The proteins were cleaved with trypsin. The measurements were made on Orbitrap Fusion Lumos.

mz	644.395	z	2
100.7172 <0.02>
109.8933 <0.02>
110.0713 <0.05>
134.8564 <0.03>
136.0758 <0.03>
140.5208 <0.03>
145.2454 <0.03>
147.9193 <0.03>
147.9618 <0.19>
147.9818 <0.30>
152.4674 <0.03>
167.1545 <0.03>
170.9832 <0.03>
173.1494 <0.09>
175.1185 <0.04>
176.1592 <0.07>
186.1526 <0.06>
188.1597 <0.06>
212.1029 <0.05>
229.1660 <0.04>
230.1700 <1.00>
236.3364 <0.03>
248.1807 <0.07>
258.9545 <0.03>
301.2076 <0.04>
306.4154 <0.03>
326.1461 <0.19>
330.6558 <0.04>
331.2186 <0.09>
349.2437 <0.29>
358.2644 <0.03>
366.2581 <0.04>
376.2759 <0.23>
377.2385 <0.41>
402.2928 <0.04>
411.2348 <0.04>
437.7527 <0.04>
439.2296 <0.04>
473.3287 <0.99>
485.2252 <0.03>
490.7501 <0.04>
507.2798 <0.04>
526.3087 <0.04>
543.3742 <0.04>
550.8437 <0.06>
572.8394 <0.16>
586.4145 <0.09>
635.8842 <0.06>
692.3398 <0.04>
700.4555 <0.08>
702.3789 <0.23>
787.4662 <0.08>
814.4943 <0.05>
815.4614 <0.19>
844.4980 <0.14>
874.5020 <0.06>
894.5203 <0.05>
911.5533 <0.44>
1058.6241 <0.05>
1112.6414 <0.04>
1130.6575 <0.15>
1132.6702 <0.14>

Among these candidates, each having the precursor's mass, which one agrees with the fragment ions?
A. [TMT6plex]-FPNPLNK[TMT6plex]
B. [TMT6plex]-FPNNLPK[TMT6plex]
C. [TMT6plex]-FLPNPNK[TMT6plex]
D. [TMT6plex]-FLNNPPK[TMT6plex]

Best fit: B

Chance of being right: 99%
Fragment assignments: 230.1700 -> tag ion, 473.3287 -> y2, 911.5533 -> y6, 377.2385 -> b1, 349.2437 -> a1, 702.3789 -> b4, 376.2759 -> y1, 815.4614 -> b5, 326.1461 -> internal-PNN, 586.4145 -> y3, 787.4662 -> a5, 700.4555 -> y4, 635.8842 -> parent-NH3^2, 814.4943 -> y5, 212.1029 -> internal-PN, 439.2296 -> internal-PNNL, 358.2644 -> y1-H2O